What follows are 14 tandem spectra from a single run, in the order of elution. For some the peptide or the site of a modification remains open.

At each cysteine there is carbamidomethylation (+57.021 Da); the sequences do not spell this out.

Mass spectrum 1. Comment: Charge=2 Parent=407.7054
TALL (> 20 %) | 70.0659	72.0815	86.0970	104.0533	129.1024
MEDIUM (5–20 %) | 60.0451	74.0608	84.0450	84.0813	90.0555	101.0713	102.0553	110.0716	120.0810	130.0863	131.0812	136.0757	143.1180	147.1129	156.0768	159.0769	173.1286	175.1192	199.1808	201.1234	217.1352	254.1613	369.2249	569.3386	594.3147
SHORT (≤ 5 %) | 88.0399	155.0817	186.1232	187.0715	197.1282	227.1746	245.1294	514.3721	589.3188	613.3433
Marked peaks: 70.0659 = imm(P), 90.0555 = y1, 104.0533 = imm(M), 254.1613 = b2, 594.3147 = b5
Candidate peptides: {"RPWPGMA": "outside chance, 30%"}
Measured neutral mass: 813.396 Da

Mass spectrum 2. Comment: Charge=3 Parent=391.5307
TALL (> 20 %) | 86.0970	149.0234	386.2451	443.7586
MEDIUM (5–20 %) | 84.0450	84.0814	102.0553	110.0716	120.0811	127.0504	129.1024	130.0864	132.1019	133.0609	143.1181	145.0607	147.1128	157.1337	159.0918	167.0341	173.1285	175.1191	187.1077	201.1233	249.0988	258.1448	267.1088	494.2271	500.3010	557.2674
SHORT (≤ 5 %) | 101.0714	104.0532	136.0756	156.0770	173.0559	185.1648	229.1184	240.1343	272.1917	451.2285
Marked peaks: 84.0450 = imm(E-H2O), 84.0814 = imm(K-NH3), 86.0970 = imm(L/I), 102.0553 = imm(E), 104.0532 = imm(M), 110.0716 = imm(H), 129.1024 = y1-H2O, 130.0864 = y1-NH3, 147.1128 = y1, 159.0918 = imm(W), 258.1448 = y2-H2O, 494.2271 = y4
Candidate peptides: {"LEHWLSMEK": "uncertain, 60%"}
Measured neutral mass: 1171.570 Da

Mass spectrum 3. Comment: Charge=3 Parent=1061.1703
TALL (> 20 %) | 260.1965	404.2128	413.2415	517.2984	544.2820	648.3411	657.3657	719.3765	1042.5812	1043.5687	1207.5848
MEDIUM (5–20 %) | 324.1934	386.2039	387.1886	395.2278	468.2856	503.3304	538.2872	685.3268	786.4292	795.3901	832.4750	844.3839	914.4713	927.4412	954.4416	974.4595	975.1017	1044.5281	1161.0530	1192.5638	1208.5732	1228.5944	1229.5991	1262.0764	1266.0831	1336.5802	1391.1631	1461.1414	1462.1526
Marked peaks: 260.1965 = y2, 538.2872 = y4, 795.3901 = b16^2, 1192.5638 = y10, 1207.5848 = b12, 1228.5944 = y22^2, 1461.1414 = b28^2
Candidate peptides: {"TAGGNPQVHHAHPAVDEAAQSMHDAIYDLK selected as M+1": "uncertain, 55%"}
Measured neutral mass: 3180.489 Da (M+1 peak)

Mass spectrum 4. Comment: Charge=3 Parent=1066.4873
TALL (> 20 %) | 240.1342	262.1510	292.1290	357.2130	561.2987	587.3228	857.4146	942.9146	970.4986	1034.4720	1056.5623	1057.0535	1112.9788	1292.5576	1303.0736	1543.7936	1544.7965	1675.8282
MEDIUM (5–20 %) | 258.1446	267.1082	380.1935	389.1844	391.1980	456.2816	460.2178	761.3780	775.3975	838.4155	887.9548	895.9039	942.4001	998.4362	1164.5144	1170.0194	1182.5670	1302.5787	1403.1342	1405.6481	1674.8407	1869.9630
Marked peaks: 258.1446 = y2-H2O, 292.1290 = b2, 380.1935 = int. IHE, 391.1980 = b3, 460.2178 = b4-H2O, 561.2987 = y4, 775.3975 = y6, 857.4146 = b7, 970.4986 = b8, 998.4362 = y17-NH3^2, 1034.4720 = y9, 1112.9788 = y19^2, 1182.5670 = b10, 1292.5576 = y11, 1302.5787 = y22^2, 1303.0736 = y22^2 iso1, 1405.6481 = y12
Candidate peptides: {"YQVSIHEIPDEPEHDIEEGSDVDEREK selected as M+3": "probable, 90%"}
Modifications: none
Protein: Sodium/potassium-transporting ATPase subunit alpha (NEMVEDRAFT_v1g186331, A7S6M1)
Measured neutral mass: 3196.440 Da (M+3 peak)

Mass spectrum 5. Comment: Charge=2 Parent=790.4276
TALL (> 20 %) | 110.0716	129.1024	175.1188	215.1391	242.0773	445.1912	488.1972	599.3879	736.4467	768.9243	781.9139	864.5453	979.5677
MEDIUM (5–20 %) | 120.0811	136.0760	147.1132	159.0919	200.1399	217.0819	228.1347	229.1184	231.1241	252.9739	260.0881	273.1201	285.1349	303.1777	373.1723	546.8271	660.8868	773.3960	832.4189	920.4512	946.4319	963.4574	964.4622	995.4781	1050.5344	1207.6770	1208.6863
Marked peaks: 110.0716 = imm(H), 175.1188 = y1, 215.1391 = int. LT, 229.1184 = int. LD, 242.0773 = b2-H2O, 260.0881 = b2, 373.1723 = b3, 488.1972 = b4, 546.8271 = y9^2, 599.3879 = y5, 660.8868 = y11^2, 736.4467 = y6, 781.9139 = precursor-NH3^2, 864.5453 = y7, 963.4574 = b8-H2O, 964.4622 = b8-H2O iso1, 979.5677 = y8, 1207.6770 = y10, 1208.6863 = y10 iso1
Candidate peptides: {"[Carbamyl]-SELDIDKHPLTIR": "probable, 85%"}
Modifications: carbamylation on the N-terminus
Protein: Pyruvate kinase (NEMVEDRAFT_v1g157664, A7RER9)
Measured neutral mass: 1578.841 Da

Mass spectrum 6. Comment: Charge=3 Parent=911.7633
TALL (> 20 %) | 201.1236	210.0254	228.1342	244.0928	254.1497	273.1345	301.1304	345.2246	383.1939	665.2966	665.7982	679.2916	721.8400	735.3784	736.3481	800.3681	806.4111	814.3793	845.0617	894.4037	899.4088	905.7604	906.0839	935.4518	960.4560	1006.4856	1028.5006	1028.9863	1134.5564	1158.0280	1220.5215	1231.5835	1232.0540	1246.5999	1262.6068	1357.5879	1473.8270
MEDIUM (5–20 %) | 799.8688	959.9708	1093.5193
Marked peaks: 201.1236 = b2, 244.0928 = int. QD, 254.1497 = b3-H2O, 273.1345 = int. HY-CO, 301.1304 = int. HY, 345.2246 = y3, 679.2916 = b11^2, 735.3784 = y6, 799.8688 = b13^2, 800.3681 = b13^2 iso1, 806.4111 = y7, 814.3793 = b7, 899.4088 = b15^2, 905.7604 = precursor-NH3^3, 935.4518 = y8, 959.9708 = y16^2, 1006.4856 = y9, 1028.5006 = y17^2, 1134.5564 = y10, 1220.5215 = b10, 1262.6068 = y11, 1357.5879 = b11
Candidate peptides: {"LSAFEEHYQDHLQQAEAFQDAVR selected as M+1": "secure, 99%"}
Modifications: none
Protein: Uncharacterized protein (NEMVEDRAFT_v1g211304, A7SF37)
Measured neutral mass: 2732.268 Da (M+1 peak)

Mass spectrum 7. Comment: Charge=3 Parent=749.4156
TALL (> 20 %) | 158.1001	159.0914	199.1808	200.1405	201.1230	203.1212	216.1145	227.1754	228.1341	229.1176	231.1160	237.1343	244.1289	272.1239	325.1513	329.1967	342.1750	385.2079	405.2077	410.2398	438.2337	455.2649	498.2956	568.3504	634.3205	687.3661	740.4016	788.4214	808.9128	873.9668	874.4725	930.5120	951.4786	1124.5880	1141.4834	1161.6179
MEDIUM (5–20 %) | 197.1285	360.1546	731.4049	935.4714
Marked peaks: 244.1289 = a3, 272.1239 = b3, 385.2079 = b4, 498.2956 = b5, 687.3661 = y6, 788.4214 = y7, 808.9128 = y14-NH3^2, 873.9668 = y15^2, 874.4725 = y15^2 iso1, 930.5120 = y16^2, 951.4786 = y8, 1161.6179 = y10
Candidate peptides: {"DGVILIQTDKPIYTPDQTVK selected as M+2": "probable, 90%"}
Modifications: none
Protein: Complement component C3 (NvC3-1, B9X080)
Measured neutral mass: 2245.225 Da (M+2 peak)

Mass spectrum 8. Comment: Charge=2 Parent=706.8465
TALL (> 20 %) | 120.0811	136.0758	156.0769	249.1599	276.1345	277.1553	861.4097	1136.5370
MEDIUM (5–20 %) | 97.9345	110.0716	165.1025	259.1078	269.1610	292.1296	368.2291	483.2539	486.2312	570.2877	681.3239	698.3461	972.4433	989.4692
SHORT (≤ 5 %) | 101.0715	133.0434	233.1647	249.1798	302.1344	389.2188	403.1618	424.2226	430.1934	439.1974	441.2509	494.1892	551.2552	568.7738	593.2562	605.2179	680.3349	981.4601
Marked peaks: 101.0715 = imm(Q), 110.0716 = imm(H), 120.0811 = imm(F), 136.0758 = imm(Y), 156.0769 = y1, 249.1599 = a2, 269.1610 = y2, 276.1345 = int. FQ, 277.1553 = b2, 292.1296 = int. QY, 302.1344 = int. SDV, 368.2291 = y3, 389.2188 = int. IFQ, 424.2226 = b3, 430.1934 = int. QSDV, 439.1974 = int. FQY, 483.2539 = y4, 486.2312 = y8-H2O^2, 494.1892 = int. YQSD, 568.7738 = y9^2, 570.2877 = y5, 680.3349 = y6-H2O, 681.3239 = y6-NH3, 698.3461 = y6, 861.4097 = y7, 972.4433 = y8-NH3, 989.4692 = y8, 1136.5370 = y9
Candidate peptides: {"YIFQYQSDVIH": "secure, 99%"}
Modifications: none
Protein: Vitellogenin (NEMVEDRAFT_v1g205229, A7S177)
Measured neutral mass: 1411.678 Da
Peptide ends: one end was not made by the enzyme

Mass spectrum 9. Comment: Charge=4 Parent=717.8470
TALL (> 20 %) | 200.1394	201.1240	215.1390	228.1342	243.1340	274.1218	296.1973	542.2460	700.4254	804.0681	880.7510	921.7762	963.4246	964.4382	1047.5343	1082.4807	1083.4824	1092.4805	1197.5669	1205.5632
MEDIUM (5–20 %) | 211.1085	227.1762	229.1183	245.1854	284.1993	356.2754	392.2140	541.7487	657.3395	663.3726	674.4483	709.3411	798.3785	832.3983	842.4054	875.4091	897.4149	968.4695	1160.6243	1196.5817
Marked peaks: 200.1394 = a2, 201.1240 = y2-NH3, 211.1085 = b2-NH3, 215.1390 = int. TI, 228.1342 = b2, 229.1183 = int. LD, 392.2140 = y4, 657.3395 = y17^3, 663.3726 = y7, 804.0681 = y21^3, 842.4054 = y22^3, 880.7510 = y23^3, 964.4382 = b16-NH3^2, 1196.5817 = y21-H2O^2
Candidate peptides: {"NLDDPIDDERLREEFSPYGTISSAK selected as M+1": "outside chance, 20%", "NLDDPIDDER[Deamidated]LREEFSPYGTISSAK": "outside chance, 10%", "NLDDPIDDERLR[Deamidated]EEFSPYGTISSAK": "outside chance, 10%"}
Measured neutral mass: 2867.359 Da (M+1 peak)

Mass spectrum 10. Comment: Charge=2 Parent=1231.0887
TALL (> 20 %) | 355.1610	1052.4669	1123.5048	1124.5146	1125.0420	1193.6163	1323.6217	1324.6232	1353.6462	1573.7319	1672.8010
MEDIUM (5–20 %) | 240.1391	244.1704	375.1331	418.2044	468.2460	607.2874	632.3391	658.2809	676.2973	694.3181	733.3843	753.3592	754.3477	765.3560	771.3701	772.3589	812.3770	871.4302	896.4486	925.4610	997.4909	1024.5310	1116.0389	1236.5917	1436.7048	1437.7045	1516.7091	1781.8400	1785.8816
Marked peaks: 375.1331 = int. MEN, 418.2044 = y3, 632.3391 = y5, 658.2809 = b6-H2O, 676.2973 = b6, 733.3843 = y6, 771.3701 = b7-H2O, 772.3589 = b7-NH3, 871.4302 = b8-NH3, 896.4486 = y7, 997.4909 = y8, 1193.6163 = y10, 1353.6462 = y11, 1516.7091 = y12, 1573.7319 = y13, 1672.8010 = y14, 1785.8816 = y15
Candidate peptides: {"TVMENTLVGYCPVTYTTLNER": "secure, 99%"}
Modifications: only the fixed ones
Protein: Vitellogenin (NEMVEDRAFT_v1g205229, A7S177)
Measured neutral mass: 2460.163 Da
Peptide ends: one end was not made by the enzyme

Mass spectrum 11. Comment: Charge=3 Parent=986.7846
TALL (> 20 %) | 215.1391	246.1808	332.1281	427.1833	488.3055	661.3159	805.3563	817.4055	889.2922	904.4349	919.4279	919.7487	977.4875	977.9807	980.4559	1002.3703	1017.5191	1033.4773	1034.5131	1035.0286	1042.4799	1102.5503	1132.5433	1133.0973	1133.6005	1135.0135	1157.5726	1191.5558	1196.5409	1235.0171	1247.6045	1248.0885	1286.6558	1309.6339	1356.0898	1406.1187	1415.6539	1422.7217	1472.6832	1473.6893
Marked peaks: 215.1391 = a2, 427.1833 = b4-H2O, 904.4349 = y7, 980.4559 = precursor-H2O^3, 1033.4773 = y8, 1042.4799 = y17^2, 1135.0135 = y19^2, 1191.5558 = y20^2, 1196.5409 = y9, 1309.6339 = y10, 1422.7217 = y11
Candidate peptides: {"ELSDMLGQSEGQEMLLYEVEDEEKR selected as M+1": "probable, 90%"}
Modifications: none
Measured neutral mass: 2957.332 Da (M+1 peak)

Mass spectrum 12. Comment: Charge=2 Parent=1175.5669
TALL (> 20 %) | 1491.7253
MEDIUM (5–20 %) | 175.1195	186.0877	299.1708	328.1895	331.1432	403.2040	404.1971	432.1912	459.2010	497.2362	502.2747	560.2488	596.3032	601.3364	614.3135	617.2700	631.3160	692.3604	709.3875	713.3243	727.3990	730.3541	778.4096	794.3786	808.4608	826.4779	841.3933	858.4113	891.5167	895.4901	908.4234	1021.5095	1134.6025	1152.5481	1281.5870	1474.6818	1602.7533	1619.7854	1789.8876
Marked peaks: 175.1195 = y1, 186.0877 = b2, 299.1708 = b3, 331.1432 = int. CGL, 403.2040 = y3, 432.1912 = int. ITCG, 459.2010 = int. CGLQ, 502.2747 = y4, 560.2488 = b5, 617.2700 = b6, 631.3160 = y5, 713.3243 = b7-NH3, 730.3541 = b7, 794.3786 = y6, 841.3933 = b8-NH3, 858.4113 = b8, 908.4234 = y7, 1021.5095 = y8, 1152.5481 = y9, 1281.5870 = y10, 1491.7253 = y12, 1602.7533 = y13-NH3, 1619.7854 = y13, 1789.8876 = y15
Candidate peptides: {"ANITCGLQPIEMLNYEVNNR selected as M+1": "secure, 99%"}
Modifications: only the fixed ones
Protein: Uncharacterized protein (NEMVEDRAFT_v1g221287, A7T2A4)
Measured neutral mass: 2349.119 Da (M+1 peak)

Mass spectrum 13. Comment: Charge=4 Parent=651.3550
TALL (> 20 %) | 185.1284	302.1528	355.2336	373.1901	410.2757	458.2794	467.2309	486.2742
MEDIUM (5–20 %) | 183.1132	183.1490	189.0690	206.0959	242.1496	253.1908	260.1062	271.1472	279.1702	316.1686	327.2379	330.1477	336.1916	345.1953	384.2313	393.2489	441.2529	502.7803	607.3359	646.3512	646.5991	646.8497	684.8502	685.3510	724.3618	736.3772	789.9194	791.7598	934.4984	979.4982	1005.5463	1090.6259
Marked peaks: 502.7803 = b9-H2O^2, 607.3359 = y4, 646.3512 = precursor-H2O^4, 646.5991 = precursor-NH3^4, 646.8497 = precursor-NH3^4 iso1, 684.8502 = y10^2, 685.3510 = y10^2 iso1, 724.3618 = b6-NH3, 736.3772 = y5, 789.9194 = y12^2, 791.7598 = y19^3, 934.4984 = b8-NH3, 979.4982 = y7
Candidate peptides: {"QVIDREPLAPIFELDKEFVWR selected as M+2": "probable, 90%"}
Modifications: none
Protein: phosphatidylinositol 3-kinase (NEMVEDRAFT_v1g242402, A7S2J3)
Measured neutral mass: 2601.391 Da (M+2 peak)

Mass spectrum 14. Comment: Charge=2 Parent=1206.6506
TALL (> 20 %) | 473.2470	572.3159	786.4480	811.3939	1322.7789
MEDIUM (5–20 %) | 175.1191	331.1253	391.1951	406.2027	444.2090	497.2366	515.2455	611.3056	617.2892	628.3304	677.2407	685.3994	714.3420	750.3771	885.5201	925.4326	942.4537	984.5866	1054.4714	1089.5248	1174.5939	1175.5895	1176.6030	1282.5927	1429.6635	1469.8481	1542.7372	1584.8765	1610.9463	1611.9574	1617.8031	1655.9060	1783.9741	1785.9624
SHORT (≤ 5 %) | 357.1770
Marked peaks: 175.1191 = y1, 331.1253 = int. SNE, 357.1770 = int. NEI, 444.2090 = int. LSNE, 473.2470 = y4, 497.2366 = b5-H2O, 515.2455 = b5, 572.3159 = y5, 611.3056 = b6-NH3, 628.3304 = b6, 685.3994 = y6, 786.4480 = y7, 885.5201 = y8, 925.4326 = b9-NH3, 942.4537 = b9, 984.5866 = y9, 1089.5248 = b10, 1322.7789 = y12, 1469.8481 = y13, 1584.8765 = y14, 1655.9060 = y15, 1783.9741 = y16
Candidate peptides: {"ALSNEIQADFPQIVVTIVPSNR selected as M+1": "secure, 99%"}
Modifications: none
Measured neutral mass: 2411.287 Da (M+1 peak)

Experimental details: Sample from Nematostella vectensis. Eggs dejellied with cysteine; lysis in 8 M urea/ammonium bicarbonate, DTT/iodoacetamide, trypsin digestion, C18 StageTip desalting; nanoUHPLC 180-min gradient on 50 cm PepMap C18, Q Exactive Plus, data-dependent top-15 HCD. The protein sample was treated with trypsin for digestion. Fragmentation type: HCD.